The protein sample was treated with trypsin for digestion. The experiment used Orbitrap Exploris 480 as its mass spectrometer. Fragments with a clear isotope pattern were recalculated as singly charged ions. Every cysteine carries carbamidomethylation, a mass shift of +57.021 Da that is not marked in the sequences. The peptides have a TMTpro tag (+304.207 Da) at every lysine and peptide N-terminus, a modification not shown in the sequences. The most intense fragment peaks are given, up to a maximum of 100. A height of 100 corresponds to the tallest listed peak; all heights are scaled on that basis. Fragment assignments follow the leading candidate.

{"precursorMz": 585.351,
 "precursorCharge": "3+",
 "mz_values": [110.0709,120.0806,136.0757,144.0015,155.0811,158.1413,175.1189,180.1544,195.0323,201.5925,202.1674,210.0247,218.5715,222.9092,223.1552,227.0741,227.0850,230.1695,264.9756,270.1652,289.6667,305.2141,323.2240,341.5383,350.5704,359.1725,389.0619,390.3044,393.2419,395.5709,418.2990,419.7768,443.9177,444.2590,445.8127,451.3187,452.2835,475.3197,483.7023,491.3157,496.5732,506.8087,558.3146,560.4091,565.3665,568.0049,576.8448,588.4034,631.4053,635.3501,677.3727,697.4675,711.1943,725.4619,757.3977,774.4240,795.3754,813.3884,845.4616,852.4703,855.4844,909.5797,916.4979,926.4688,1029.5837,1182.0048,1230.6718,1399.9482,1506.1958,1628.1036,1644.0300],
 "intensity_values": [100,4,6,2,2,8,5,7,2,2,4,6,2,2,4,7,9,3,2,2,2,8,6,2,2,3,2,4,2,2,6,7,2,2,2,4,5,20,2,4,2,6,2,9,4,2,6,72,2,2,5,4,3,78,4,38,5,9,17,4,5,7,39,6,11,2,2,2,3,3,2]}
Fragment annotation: 175.12: y1 +R; 677.37: y6; 774.42: y7 +P; 845.46: y8 +A; 916.50: y9 +A; 1029.58: y10 +I; 418.30: b1 +I; 475.32: b2 +G; 588.40: b3 +I; 725.46: b4 +H; 419.78: b5^2 +I; 909.58: b6 +A; 757.40: y7-17; 390.30: a1; 560.41: a3; 697.47: a4; 155.08: internal PG; 359.17: internal PGFG; 110.07: H immonium; 120.08: F immonium; 305.21: tag ion
Possible peptides: {"IGIHIAAPGFGIQR": "99%"}
Elemental formula: C75[13C]7H133N21[15N]2O19
Explained intensity: 71%
Backbone bonds with an ion: 9 of 13
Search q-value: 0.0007
Measured neutral mass: 1753.031 Da